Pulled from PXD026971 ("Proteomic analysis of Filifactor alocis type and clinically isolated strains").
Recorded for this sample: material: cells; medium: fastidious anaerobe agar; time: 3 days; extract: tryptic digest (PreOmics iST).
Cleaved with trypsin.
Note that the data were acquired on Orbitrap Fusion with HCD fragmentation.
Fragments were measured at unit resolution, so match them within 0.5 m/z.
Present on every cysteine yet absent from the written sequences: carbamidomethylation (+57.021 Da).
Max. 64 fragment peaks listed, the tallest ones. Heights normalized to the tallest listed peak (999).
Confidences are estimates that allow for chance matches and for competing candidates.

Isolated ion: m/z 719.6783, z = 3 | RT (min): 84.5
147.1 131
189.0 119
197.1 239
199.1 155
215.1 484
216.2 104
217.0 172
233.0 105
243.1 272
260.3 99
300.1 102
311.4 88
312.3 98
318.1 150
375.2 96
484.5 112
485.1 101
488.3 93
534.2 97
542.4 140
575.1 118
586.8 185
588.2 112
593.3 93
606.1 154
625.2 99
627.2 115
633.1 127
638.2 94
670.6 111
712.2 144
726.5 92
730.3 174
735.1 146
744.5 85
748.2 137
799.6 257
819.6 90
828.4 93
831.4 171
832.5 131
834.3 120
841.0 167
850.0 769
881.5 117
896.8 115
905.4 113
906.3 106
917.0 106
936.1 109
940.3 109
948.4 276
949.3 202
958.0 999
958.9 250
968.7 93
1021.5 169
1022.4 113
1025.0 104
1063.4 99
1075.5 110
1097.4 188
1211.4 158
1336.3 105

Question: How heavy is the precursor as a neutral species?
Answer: Neutral mass = 3 × (m/z − 1.00728) = 2156.013 Da.

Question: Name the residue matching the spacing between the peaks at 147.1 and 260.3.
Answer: The gap amounts to 113.2; the matching residue is leucine or isoleucine (L/I) at residue mass 113.1.

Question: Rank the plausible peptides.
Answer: ELSETEEEIEHTLENNLK [confident, 99%]

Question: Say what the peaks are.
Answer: y1 at 147.1; a2 at 215.1; b2 or y2-NH3 at 243.1; y2 at 260.3; y4 at 488.3; y10 2+ at 606.1; y11 2+ at 670.6; y6-H2O at 712.2; y6 at 730.3; y12 2+ at 735.1; y13 2+ at 799.6; y7 at 831.4; y14 2+ at 850.0; y16 2+ at 958.0; y9 at 1097.4

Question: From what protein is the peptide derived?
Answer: PRC-barrel domain-containing protein (HMPREF0389_00412, D6GS56), residues 239 to 256.